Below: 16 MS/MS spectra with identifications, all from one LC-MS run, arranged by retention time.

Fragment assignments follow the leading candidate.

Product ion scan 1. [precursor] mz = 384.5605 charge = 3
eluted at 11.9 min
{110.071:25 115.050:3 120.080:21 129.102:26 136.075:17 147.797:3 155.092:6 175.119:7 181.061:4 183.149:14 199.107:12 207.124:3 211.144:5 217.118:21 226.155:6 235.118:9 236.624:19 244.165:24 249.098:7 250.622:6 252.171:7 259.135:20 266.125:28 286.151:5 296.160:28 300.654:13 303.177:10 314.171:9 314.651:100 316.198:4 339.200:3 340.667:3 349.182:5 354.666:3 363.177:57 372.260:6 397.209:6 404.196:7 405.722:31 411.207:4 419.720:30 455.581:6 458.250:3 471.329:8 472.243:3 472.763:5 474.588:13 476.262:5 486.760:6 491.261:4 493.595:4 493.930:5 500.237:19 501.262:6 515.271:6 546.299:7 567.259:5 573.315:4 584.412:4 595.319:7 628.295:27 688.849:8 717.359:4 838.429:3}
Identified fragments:
- y2 +PK, 244.165
- y3 +K, 372.260
- y4 +V, 471.329
- y5 +I, 584.412
- b4, 404.196
- b5 +Y, 567.259
- y1-18, 129.102
- y2-18, 226.155
- imm. Y, 136.075
Best candidate: KGSMYIVKPK with an M+1 precursor
Confidence in the match: 0.85
Other contenders: nothing close
Theoretical neutral mass: 1149.6580 Da

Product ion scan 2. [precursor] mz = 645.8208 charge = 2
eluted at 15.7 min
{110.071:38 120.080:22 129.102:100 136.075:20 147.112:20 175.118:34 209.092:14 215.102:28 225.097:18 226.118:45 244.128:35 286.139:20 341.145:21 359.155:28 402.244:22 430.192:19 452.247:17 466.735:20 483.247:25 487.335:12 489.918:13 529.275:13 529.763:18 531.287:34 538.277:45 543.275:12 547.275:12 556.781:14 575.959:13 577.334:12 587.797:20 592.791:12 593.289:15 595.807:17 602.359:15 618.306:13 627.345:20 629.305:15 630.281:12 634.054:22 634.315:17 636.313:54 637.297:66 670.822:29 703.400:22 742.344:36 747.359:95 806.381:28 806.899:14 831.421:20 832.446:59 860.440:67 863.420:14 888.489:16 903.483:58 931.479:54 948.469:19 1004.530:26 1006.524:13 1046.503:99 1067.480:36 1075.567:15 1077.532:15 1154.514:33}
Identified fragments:
- y1 +R, 175.118
- y4 +GVA, 402.244
- y5 +E, 531.287
- y7 +TD, 747.359
- y8 +L, 860.440
- y9 +A, 931.479
- y10 +D, 1046.503
- b2 +DK, 244.128
- b3 +D, 359.155
- b4 +A, 430.192
- b5 +L, 543.275
- b2-18, 226.118
- b3-18, 341.145
- parent-18^2+, 636.313
- EGV internal, 286.139
Best candidate: DKDALTDEGVAR with an M+1 precursor
Confidence in the match: 0.99
Other contenders: nothing close
Theoretical neutral mass: 1288.6259 Da

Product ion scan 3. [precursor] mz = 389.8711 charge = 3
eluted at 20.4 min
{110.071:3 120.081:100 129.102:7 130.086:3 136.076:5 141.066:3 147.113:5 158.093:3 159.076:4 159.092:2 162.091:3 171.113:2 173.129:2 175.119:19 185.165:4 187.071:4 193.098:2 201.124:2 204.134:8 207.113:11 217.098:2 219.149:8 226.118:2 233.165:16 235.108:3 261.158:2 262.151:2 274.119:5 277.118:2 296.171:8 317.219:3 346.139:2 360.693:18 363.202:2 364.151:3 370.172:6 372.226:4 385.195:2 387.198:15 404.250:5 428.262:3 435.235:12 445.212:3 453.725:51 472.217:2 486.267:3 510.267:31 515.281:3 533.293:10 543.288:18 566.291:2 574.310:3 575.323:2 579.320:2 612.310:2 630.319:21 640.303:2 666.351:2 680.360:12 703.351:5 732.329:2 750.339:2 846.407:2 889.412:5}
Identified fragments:
- y1 +R, 175.119
- y3 +PY, 435.235
- y4^2+ +R, 296.171
- y5^2+ +E, 360.693
- y7^2+ +GE, 453.725
- y8^2+ +L, 510.267
- b2 +FL, 261.158
- y1-17, 158.093
- y4-17, 574.310
- y5-17, 703.351
- y7-17, 889.412
- y7-17^2+, 445.212
- a2, 233.165
- GE-28 internal, 159.076
- LG internal, 171.113
- GE internal, 187.071
- GEER internal, 472.217
- imm. F, 120.081
- imm. Y, 136.076
Best candidate: FLGEERPYR with an M+1 precursor
Confidence in the match: 0.99
Other contenders: nothing close
Theoretical neutral mass: 1165.5880 Da

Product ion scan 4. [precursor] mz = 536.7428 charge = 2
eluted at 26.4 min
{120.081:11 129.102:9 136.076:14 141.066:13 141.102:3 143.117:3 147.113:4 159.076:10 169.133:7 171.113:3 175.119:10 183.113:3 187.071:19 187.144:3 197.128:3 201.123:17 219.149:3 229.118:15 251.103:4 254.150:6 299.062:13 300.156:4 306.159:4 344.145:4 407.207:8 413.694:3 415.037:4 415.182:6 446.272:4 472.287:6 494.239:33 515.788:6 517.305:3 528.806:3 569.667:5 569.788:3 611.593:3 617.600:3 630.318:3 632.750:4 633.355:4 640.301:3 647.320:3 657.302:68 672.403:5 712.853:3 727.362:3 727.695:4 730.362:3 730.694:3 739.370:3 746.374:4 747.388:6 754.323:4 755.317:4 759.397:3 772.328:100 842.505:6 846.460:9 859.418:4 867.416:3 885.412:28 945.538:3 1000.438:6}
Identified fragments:
- y1 +R, 175.119
- y4 +ATM[Oxidation], 494.239
- y5 +Y, 657.302
- y6 +D, 772.328
- y7 +I, 885.412
- y8 +D, 1000.438
- b2 +AD, 187.071
- b3 +I, 300.156
- b4 +D, 415.182
- y6-18, 754.323
- a2, 159.076
- DI-28 internal, 201.123
- DI internal, 229.118
- DID internal, 344.145
- imm. Y, 136.076
Best candidate: ADIDYATM[Oxidation]R with an M+1 precursor
Confidence in the match: 0.99
Other contenders: nothing close
Theoretical neutral mass: 1070.4703 Da

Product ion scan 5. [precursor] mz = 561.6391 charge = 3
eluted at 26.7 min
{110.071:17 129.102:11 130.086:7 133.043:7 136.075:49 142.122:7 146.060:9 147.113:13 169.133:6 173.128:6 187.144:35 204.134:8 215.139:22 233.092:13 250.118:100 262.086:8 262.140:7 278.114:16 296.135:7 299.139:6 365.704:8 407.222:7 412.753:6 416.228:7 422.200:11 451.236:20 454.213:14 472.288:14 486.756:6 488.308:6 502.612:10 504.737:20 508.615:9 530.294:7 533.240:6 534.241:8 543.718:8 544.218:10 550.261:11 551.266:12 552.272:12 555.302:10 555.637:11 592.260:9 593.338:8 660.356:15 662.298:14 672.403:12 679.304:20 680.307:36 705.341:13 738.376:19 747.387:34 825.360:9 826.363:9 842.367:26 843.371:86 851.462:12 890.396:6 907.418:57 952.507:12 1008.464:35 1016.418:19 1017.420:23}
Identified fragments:
- y1 +K, 147.113
- y6, 738.376
- y7 +L, 851.462
- y8 +T, 952.507
- y13^3+, 508.615
- b3 +TGH, 296.135
- b6 +ALL, 593.338
- b7^2+ +H, 365.704
- b8^2+ +T, 416.228
- y1-18, 129.102
- y1-17, 130.086
- b8-18^2+, 407.222
- parent-18^3+, 555.302
- imm. H, 110.071
- imm. Y, 136.075
- parent-18^3+ 13C, 555.637
Best candidate: TGHALLHTLYQSNVK with an M+1 precursor
Confidence in the match: 0.85
Other contenders: nothing close
Theoretical neutral mass: 1680.8948 Da

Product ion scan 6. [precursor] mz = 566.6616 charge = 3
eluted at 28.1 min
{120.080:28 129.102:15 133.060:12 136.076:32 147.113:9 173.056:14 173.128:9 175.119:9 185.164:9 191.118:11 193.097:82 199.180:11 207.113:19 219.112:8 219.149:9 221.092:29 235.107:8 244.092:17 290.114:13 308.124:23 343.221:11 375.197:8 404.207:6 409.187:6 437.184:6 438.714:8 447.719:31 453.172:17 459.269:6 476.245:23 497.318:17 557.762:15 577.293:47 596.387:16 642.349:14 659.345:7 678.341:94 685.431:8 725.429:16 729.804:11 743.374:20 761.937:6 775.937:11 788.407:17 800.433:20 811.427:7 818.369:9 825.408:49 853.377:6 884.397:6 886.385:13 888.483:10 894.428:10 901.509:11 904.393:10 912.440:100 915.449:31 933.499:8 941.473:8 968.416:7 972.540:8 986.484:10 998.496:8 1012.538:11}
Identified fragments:
- y1 +K, 147.113
- y6, 685.431
- y6^2+, 343.221
- y8 +TD, 901.509
- y9 +A, 972.540
- b5, 497.318
- b6 +V, 596.387
- b7 +E, 725.429
- b10 +ATD, 1012.538
- b15^2+, 775.937
- y1-18, 129.102
- y15-18^2+, 761.937
- b4-17^2+, 191.118
Best candidate: RLGAVVEATDLRPTAK with an M+1 precursor
Confidence in the match: 0.85
Other contenders: nothing close
Theoretical neutral mass: 1695.9632 Da

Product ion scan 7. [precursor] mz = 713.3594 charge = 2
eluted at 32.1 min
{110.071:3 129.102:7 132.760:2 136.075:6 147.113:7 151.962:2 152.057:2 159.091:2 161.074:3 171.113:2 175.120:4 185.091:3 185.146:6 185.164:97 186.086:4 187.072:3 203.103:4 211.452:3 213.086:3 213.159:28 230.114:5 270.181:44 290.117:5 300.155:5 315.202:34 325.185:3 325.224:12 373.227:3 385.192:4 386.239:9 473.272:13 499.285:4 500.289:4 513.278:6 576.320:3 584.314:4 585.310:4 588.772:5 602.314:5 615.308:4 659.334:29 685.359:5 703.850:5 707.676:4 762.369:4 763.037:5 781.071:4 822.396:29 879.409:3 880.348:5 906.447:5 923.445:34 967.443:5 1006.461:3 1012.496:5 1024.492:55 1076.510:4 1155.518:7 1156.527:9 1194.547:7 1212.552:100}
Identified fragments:
- y1 +K, 147.113
- y3 +PA, 315.202
- y4 +A, 386.239
- y5 +S, 473.272
- y6 +E, 602.314
- y7 +G, 659.334
- y8 +Y, 822.396
- y9 +T, 923.445
- y10 +T, 1024.492
- y12 +GM, 1212.552
- b2 +VI, 213.159
- b3 +G, 270.181
- y1-18, 129.102
- y12-18, 1194.547
- b6-18, 585.310
- a2, 185.164
- parent-18^2+, 703.850
- IG internal, 171.113
- TT-18 internal, 185.091
- GE internal, 187.072
- TT internal, 203.103
- GMT internal, 290.117
- imm. Y, 136.075
Best candidate: VIGMTTYGESAPAK with an M+1 precursor
Confidence in the match: 0.99
Other contenders: nothing close
Theoretical neutral mass: 1423.7017 Da

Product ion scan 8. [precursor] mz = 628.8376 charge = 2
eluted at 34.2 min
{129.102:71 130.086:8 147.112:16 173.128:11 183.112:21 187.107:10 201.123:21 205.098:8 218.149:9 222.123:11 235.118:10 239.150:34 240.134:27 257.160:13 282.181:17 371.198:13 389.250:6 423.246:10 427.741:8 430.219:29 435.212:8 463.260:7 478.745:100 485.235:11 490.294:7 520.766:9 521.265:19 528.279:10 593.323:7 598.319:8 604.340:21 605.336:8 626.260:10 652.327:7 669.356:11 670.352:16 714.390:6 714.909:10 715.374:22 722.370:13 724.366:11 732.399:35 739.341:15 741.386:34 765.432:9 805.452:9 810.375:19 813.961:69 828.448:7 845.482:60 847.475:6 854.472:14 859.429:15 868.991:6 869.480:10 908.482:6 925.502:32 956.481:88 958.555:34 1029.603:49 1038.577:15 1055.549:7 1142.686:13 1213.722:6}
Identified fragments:
- y1 +K, 147.112
- y2 +A, 218.149
- y5 +DFL, 593.323
- y6 +E, 722.370
- y7 +H, 859.429
- y7^2+, 430.219
- y8 +P, 956.481
- y8^2+, 478.745
- y9 +V, 1055.549
- y9^2+, 528.279
- b2 +VT, 201.123
- y1-18, 129.102
- y1-17, 130.086
- b2-18, 183.112
- b3-18, 282.181
- a2, 173.128
- PHEDF internal, 626.260
- PHEDFL internal, 739.341
Best candidate: VTVPHEDFLAK with an M+1 precursor
Confidence in the match: 0.99
Other contenders: nothing close
Theoretical neutral mass: 1254.6608 Da

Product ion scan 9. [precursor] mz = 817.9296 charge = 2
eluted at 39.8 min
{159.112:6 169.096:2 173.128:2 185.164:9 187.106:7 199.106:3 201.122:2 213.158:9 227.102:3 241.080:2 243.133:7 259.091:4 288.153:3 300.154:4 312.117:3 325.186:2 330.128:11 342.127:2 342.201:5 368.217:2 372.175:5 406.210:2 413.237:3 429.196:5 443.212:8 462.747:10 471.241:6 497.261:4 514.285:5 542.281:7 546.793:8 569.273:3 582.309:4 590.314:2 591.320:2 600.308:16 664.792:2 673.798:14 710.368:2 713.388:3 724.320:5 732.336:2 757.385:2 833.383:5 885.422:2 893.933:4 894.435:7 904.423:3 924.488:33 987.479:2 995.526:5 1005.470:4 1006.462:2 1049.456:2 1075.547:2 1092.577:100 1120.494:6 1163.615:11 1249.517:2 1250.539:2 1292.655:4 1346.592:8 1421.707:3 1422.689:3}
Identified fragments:
- y5, 600.308
- y6 +L, 713.388
- y8 +PN, 924.488
- y8^2+, 462.747
- y9 +A, 995.526
- y10 +P, 1092.577
- y10^2+, 546.793
- y11 +A, 1163.615
- y11^2+, 582.309
- y12 +E, 1292.655
- y13 +E, 1421.707
- b2 +VL, 213.158
- b3 +E, 342.201
- b4 +E, 471.241
- b5 +A, 542.281
- b7 +PA, 710.368
- y10-17, 1075.547
- a2, 185.164
- a5, 514.285
- AP internal, 169.096
- PE-28 internal, 199.106
- PE internal, 227.102
- EE-18 internal, 241.080
- LE internal, 243.133
- EE internal, 259.091
- EEA-18 internal, 312.117
- PNL internal, 325.186
- EEA internal, 330.128
- LEE internal, 372.175
- LEEA internal, 443.212
Best candidate: VLEEAPAPNLPEQAR with an M+1 precursor
Confidence in the match: 0.99
Other contenders: nothing close
Theoretical neutral mass: 1632.8471 Da

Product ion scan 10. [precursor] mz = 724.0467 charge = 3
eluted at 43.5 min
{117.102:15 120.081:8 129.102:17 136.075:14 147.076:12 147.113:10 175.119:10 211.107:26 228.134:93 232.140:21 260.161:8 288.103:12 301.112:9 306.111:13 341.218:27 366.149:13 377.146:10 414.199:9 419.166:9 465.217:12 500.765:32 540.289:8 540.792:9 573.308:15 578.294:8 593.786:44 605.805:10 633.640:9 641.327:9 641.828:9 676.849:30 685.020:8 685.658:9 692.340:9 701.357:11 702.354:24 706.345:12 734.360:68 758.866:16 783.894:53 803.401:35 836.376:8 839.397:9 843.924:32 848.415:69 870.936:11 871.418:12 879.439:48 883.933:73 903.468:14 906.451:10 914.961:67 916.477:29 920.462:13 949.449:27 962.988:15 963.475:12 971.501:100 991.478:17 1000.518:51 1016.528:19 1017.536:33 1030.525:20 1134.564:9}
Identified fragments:
- y1 +R, 175.119
- y5, 573.308
- y6 +E, 702.354
- y7 +T, 803.401
- y8 +L, 916.477
- y9 +N, 1030.525
- y12^2+ +ENK, 701.357
- y13^2+ +D, 758.866
- y15^2+ +GL, 843.924
- y16^2+ +A, 879.439
- y17^2+ +A, 914.961
- y18^2+ +L, 971.501
- b2 +VQ, 228.134
- b3 +L, 341.218
- y16-17^2+, 870.936
- y17-17^2+, 906.451
- y18-17^2+, 962.988
- b2-17, 211.107
Best candidate: VQLAAGLDENKNLTEAAQQR with an M+1 precursor
Confidence in the match: 0.99
Other contenders: nothing close
Theoretical neutral mass: 2168.1186 Da

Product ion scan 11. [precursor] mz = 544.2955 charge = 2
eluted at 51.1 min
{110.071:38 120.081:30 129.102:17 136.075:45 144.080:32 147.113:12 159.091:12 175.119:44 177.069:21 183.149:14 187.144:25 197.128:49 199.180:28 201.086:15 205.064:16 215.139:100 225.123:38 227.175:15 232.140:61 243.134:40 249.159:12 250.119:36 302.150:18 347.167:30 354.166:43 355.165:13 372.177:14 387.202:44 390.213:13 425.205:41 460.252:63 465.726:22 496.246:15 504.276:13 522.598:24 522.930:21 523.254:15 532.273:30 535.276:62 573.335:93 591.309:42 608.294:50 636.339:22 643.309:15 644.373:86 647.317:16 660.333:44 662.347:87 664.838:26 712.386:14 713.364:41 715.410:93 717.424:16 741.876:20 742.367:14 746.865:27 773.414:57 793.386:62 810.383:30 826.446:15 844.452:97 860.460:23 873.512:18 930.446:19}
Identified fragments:
- y1 +R, 175.119
- y2 +G, 232.140
- y3 +D, 347.167
- y4 +L, 460.252
- y5 +L, 573.335
- y6 +A, 644.373
- y7 +A, 715.410
- y8 +E, 844.452
- b2 +EL, 243.134
- b3 +E, 372.177
- y8-18, 826.446
- b2-18, 225.123
- b3-18, 354.166
- b4-18, 425.205
- a2, 215.139
- parent-17^2+, 535.276
- LL-28 internal, 199.180
- EA internal, 201.086
- LL internal, 227.175
Best candidate: ELEAALLDGR with an M+1 precursor
Confidence in the match: 0.99
Other contenders: nothing close
Theoretical neutral mass: 1085.5717 Da

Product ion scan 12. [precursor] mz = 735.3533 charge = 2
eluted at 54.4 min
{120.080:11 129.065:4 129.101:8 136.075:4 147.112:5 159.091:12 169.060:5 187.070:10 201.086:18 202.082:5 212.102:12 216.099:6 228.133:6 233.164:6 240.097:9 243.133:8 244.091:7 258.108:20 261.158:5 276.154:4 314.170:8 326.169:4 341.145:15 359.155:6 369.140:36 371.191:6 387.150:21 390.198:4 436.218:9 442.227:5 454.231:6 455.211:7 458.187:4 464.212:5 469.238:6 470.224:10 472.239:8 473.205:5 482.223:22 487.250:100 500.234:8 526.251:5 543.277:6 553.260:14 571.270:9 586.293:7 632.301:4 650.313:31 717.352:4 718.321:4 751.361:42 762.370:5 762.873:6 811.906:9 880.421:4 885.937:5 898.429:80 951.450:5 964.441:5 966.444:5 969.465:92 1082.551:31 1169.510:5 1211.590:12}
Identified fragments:
- y1 +K, 147.112
- y2 +E, 276.154
- y3 +N, 390.198
- y4 +P, 487.250
- y5 +Y, 650.313
- y6 +T, 751.361
- y7 +F, 898.429
- y8 +A, 969.465
- y9 +L, 1082.551
- y10 +E, 1211.590
- b2 +EG, 187.070
- b3 +A, 258.108
- b4 +E, 387.150
- b5 +L, 500.234
- b6 +A, 571.270
- y1-18, 129.101
- y4-18, 469.238
- y4-17, 470.224
- y5-18, 632.301
- y7-18, 880.421
- y8-18, 951.450
- b2-18, 169.060
- b3-18, 240.097
- b4-18, 369.140
- b5-18, 482.223
- b6-18, 553.260
- b9-18, 964.441
- a4, 359.155
- a5, 472.239
- a6, 543.277
- GA internal, 129.065
- AE internal, 201.086
- PN internal, 212.102
- NE-28 internal, 216.099
- EL internal, 243.133
- NE internal, 244.091
- AEL internal, 314.170
- PNE internal, 341.145
- GAEL internal, 371.191
- imm. F, 120.080
- imm. Y, 136.075
Best candidate: EGAELAFTYPNEK with an M+1 precursor
Confidence in the match: 0.99
Other contenders: nothing close
Theoretical neutral mass: 1467.6882 Da

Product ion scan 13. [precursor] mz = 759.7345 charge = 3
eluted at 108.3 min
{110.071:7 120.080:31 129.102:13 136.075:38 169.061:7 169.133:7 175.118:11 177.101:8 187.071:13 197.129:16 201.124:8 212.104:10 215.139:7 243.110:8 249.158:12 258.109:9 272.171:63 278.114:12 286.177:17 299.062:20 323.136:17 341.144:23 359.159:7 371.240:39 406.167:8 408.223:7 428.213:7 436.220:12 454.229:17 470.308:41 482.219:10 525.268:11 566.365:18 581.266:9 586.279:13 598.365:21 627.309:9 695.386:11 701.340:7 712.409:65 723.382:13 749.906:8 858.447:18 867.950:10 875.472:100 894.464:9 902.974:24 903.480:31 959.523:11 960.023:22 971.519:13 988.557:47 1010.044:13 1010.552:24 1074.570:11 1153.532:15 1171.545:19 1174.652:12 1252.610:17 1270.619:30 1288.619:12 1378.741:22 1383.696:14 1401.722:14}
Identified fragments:
- y1 +R, 175.118
- y2 +P, 272.171
- y3 +V, 371.240
- y4 +V, 470.308
- y5 +Q, 598.365
- y6 +N, 712.409
- y7 +Y, 875.472
- y8 +L, 988.557
- y10 +SV, 1174.652
- y12 +GF, 1378.741
- y16^2+, 902.974
- y17^2+ +L, 959.523
- y18^2+ +T, 1010.044
- b2 +EG, 187.071
- b3 +A, 258.109
- b4 +T, 359.159
- b13, 1288.619
- b14 +L, 1401.722
- y6-17, 695.386
- y7-17, 858.447
- y8-17, 971.519
- y13-17^2+, 749.906
- y16-17^2+, 894.464
- b2-18, 169.061
- b4-18, 341.144
- b5-18, 454.229
- b6-18, 525.268
- b12-18, 1171.545
- b12-18^2+, 586.279
- b13-18, 1270.619
- b14-18, 1383.696
- VP-28 internal, 169.133
- VP internal, 197.129
- TL internal, 215.139
- NQ internal, 243.110
- YN internal, 278.114
- ATL internal, 286.177
- imm. H, 110.071
- imm. F, 120.080
- imm. Y, 136.075
- y16^2+ 13C, 903.480
- y17^2+ 13C, 960.023
- y18^2+ 13C, 1010.552
Best candidate: EGATLAFAHGFSVLYNQVVPR with an M+1 precursor
Confidence in the match: 0.99
Other contenders: nothing close
Theoretical neutral mass: 2275.1750 Da

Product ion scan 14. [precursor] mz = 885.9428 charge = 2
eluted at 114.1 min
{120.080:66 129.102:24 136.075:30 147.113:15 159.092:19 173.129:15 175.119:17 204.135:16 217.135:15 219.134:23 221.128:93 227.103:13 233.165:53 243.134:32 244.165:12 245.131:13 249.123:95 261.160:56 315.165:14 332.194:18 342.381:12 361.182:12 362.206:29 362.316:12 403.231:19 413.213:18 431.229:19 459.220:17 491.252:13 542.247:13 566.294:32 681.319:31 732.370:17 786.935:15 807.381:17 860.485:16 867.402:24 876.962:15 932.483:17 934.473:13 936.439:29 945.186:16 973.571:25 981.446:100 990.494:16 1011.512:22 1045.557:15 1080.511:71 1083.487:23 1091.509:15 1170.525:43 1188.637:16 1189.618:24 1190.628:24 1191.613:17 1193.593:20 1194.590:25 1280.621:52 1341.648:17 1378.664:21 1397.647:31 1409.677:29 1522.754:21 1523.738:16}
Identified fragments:
- y1 +K, 147.113
- y3 +NA, 332.194
- y4 +A, 403.231
- y5 +Y, 566.294
- y6 +D, 681.319
- y7 +W, 867.402
- y8 +N, 981.446
- y9 +V, 1080.511
- y10 +L, 1193.593
- y11 +S, 1280.621
- y12 +E, 1409.677
- y13 +L, 1522.754
- b2 +TF, 249.123
- b3 +L, 362.206
- b4 +E, 491.252
- y1-18, 129.102
- y3-17, 315.165
- a2, 221.128
- FL-28 internal, 233.165
- LE internal, 243.134
- FL internal, 261.160
- imm. F, 120.080
- imm. Y, 136.075
- imm. W, 159.092
- y10 13C, 1194.590
Best candidate: TFLESLVNWDYANAK
Confidence in the match: 0.99
Other contenders: nothing close
Theoretical neutral mass: 1769.8625 Da

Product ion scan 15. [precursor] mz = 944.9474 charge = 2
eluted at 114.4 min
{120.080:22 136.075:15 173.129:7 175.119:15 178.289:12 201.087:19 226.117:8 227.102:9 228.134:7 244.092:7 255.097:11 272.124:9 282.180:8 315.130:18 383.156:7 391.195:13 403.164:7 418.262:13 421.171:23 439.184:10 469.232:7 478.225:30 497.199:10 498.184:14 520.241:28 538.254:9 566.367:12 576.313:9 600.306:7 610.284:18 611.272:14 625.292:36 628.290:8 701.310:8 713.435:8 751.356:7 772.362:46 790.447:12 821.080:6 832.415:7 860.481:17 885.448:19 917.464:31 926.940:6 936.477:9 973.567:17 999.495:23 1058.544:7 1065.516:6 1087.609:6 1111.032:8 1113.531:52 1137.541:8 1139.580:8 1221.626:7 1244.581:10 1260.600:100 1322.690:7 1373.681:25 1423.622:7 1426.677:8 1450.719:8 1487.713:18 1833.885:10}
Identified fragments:
- y1 +R, 175.119
- y3 +SE, 391.195
- y4 +S, 478.225
- y5 +F, 625.292
- y6 +F, 772.362
- y7 +L, 885.448
- y8 +N, 999.495
- y9 +N, 1113.531
- y10 +F, 1260.600
- y11 +L, 1373.681
- y12 +N, 1487.713
- b2 +EA, 201.087
- b3 +A, 272.124
- b6 +ENL, 628.290
- b4-18, 383.156
- b5-18, 497.199
- b5-17, 498.184
- b6-18, 610.284
- b6-17, 611.272
- NL internal, 228.134
- EN internal, 244.092
- AEN internal, 315.130
- imm. F, 120.080
Best candidate: EAAENLFNNLFFSSER with an M+1 precursor
Confidence in the match: 0.99
Other contenders: nothing close
Theoretical neutral mass: 1886.8799 Da

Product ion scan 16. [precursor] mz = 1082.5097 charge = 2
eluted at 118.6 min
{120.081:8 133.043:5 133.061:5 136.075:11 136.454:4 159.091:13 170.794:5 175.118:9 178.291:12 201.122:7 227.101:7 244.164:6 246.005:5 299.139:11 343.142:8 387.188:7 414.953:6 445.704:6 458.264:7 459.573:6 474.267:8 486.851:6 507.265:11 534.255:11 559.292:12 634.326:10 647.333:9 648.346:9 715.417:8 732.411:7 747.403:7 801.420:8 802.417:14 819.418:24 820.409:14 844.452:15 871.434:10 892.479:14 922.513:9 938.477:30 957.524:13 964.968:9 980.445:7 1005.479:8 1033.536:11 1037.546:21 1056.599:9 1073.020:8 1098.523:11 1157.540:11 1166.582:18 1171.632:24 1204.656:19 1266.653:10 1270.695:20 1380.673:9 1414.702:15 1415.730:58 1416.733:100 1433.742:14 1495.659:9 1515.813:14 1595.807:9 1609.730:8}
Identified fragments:
- y1 +R, 175.118
- y4 +AID, 474.267
- y6 +QL, 715.417
- y7 +E, 844.452
- y8 +I, 957.524
- y9 +V, 1056.599
- y10 +D, 1171.632
- y11 +V, 1270.695
- y12 +Y, 1433.742
- y12-18, 1415.730
- y12-17, 1416.733
- a2, 299.139
- imm. C(cam), 133.043
- imm. Y, 136.075
Best candidate: YYGGC[Carbamidomethyl]EYVDVIEQLAIDR with an M+1 precursor
Confidence in the match: 0.99
Other contenders: nothing close
Theoretical neutral mass: 2161.9990 Da

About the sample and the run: enzyme=trypsin. Fragment spectra were generated by HCD and measured on LTQ Orbitrap.